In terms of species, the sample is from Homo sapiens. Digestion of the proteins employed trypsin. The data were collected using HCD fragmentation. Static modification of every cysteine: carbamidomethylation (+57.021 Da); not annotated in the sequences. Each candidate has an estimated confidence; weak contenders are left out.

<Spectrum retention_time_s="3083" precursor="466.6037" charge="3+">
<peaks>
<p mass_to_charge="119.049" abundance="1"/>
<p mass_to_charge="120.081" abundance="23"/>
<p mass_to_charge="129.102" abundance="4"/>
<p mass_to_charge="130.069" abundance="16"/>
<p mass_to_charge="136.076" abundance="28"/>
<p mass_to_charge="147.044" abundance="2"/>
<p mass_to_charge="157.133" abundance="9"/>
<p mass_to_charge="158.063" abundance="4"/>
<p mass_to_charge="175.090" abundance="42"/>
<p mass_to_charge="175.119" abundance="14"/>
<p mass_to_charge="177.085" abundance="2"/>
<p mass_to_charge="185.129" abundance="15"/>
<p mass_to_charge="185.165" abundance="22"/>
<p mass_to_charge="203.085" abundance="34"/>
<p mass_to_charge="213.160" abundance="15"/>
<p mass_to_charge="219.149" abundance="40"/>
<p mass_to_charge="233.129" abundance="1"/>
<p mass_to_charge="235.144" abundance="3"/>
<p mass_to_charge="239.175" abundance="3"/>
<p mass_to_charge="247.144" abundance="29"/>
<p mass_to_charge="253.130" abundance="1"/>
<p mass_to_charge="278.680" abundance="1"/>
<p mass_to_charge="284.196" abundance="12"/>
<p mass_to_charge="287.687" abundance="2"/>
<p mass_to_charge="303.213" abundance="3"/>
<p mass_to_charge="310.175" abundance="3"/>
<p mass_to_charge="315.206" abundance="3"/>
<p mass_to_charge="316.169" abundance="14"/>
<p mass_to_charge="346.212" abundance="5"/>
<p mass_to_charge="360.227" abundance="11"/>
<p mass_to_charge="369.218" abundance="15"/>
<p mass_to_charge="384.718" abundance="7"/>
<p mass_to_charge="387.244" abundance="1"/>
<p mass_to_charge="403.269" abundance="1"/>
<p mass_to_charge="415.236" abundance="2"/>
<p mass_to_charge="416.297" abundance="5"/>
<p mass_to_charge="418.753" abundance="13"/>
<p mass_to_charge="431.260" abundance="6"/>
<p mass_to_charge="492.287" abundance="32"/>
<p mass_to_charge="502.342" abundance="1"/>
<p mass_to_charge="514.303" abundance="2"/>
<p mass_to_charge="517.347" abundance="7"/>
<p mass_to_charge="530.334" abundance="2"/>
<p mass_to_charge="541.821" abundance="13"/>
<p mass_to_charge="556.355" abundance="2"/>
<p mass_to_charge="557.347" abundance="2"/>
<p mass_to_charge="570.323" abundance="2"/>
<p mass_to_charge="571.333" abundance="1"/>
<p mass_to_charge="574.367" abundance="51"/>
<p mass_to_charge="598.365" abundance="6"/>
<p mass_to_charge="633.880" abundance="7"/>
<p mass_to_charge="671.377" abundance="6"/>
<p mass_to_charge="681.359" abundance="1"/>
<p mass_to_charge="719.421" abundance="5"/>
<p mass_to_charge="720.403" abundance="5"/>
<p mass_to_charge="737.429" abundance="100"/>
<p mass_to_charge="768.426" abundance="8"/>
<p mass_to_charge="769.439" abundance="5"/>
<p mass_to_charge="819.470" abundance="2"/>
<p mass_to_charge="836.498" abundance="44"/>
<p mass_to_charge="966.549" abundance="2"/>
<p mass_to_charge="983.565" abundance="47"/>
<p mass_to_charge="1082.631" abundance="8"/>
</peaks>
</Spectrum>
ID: MALVFVYGTLKR (0.99)
Mods: none | Chemical formula: C66H108N16O15S | Monoisotopic mass: 1396.7901 Da | Precursor mass error: -0.6 ppm | Intensity explained: 88% | Bonds covered: 11 of 11 | Protein match: Gamma-glutamylaminecyclotransferase (GGACT, Q9BVM4) | Organism: Homo sapiens | Observed mass: 1396.789 Da | Residues the ladder does not order: none
Fragment matches: 737.429 [y6], 574.367 [y5], 983.565 [y8], 836.498 [y7], 175.090 [a2], 219.149 [int. VF-CO], 203.085 [b2], 492.287 [y8^2], 247.144 [int. VF], 136.076 [immonium Y], 120.081 [immonium F], 185.165 [int. LV-CO], 369.218 [y6^2], 185.129 [int. AL], 213.160 [int. LV], 316.169 [b3], 175.119 [y1], 418.753 [y7^2], 541.821 [y9^2], 284.196 [int. ALV], 360.227 [int. LVF], 157.133 [int. AL-CO], 1082.631 [y9], 517.347 [y4], 633.880 [y11^2], 598.365 [y10^2], 720.403 [y6-NH3], 346.212 [int. VFV], 416.297 [y3], 719.421 [y6-H2O], 303.213 [y2], 819.470 [y7-NH3], 556.355 [y5-H2O], 287.687 [y5^2], 415.236 [b4], 278.680 [y5-H2O^2], 387.244 [a4]